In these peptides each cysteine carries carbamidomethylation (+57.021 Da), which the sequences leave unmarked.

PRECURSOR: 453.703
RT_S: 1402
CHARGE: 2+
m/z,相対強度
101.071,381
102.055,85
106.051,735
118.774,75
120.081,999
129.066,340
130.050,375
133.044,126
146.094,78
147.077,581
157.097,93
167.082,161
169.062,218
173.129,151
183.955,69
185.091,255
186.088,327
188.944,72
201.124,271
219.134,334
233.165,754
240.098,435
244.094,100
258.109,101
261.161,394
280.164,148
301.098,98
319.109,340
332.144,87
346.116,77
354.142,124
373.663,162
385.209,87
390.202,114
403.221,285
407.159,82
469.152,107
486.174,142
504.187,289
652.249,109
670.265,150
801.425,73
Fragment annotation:
y1 +S: 106.051
y2 +L: 219.134
y4 +PS: 403.221
b2 +GQ: 186.088
b3 +C: 346.116
b5 +GT: 504.187
y2-H2O: 201.124
y4-H2O: 385.209
b2-NH3: 169.062
b5-H2O: 486.174
b7-H2O: 670.265
CGT-H2O internal: 301.098
CGT internal: 319.109
imm(Q): 101.071
imm(C(cam)): 133.044
Best candidate: GQCGTPSLS (0.99)
Molecular formula: C35H59N11O15S
Calculated monoisotopic mass: 905.3913 Da
Share of listed intensity explained: 39%
Observed mass: 905.391 Da
Order not fixed by the main ion series: G1-Q2, G4-T5, P6-S7

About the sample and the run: Species sampled: Sus scrofa domesticus. Conditions of this sample: material: mature oocyte lysate; extract: RNA pull-down eluate. Peptides were generated by digestion with trypsin. Tandem mass spectra were obtained on Q Exactive HF.